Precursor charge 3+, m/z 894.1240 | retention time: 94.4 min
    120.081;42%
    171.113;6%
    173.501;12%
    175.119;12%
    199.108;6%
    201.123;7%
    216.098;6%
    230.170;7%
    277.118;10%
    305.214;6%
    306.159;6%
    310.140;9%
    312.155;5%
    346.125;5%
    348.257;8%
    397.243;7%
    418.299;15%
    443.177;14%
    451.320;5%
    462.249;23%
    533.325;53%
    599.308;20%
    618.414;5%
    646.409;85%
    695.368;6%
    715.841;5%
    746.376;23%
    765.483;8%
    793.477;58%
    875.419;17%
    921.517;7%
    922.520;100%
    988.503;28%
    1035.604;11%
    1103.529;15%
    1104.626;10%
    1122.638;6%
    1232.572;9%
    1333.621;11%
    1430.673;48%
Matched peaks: 175.12 (y1 +R), 306.16 (y2 +M), 462.25 (y4 +GV), 599.31 (y5 +H), 746.38 (y6 +F), 875.42 (y7 +E), 988.50 (y8 +L), 1103.53 (y9 +D), 1232.57 (y10 +E), 1333.62 (y11 +T), 1430.67 (y12 +P), 715.84 (y12 2+), 418.30 (b1 +(+304.21)-L), 533.33 (b2 +D), 646.41 (b3 +L), 793.48 (b4 +F), 922.52 (b5 +E), 1035.60 (b6 +I), 1122.64 (b7 +S), 1104.63 (b7-H2O), 618.41 (a3), 765.48 (a4), 171.11 (PT-CO internal), 199.11 (PT internal), 201.12 (IS internal), 216.10 (SQ internal), 277.12 (FE internal), 346.13 (TED internal), 443.18 (PTED internal), 120.08 (F immonium), 305.21 (intact tag)
Interpretation: (+304.21)-LDLFEISQPTEDLEFHGVMR (confidence 99%)
PTMs: a TMTpro tag on the N-terminus
Chemical formula: C114[13C]7H187N27[15N]2O37S
Theoretical neutral mass: 2679.3539 Da
Matched intensity: 91%
Order not shown by the fragments: G17-V18

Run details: The sample is from Rattus norvegicus. Sample conditions: material: whole brain. Enzyme: trypsin. These are HCD spectra acquired on Orbitrap Fusion.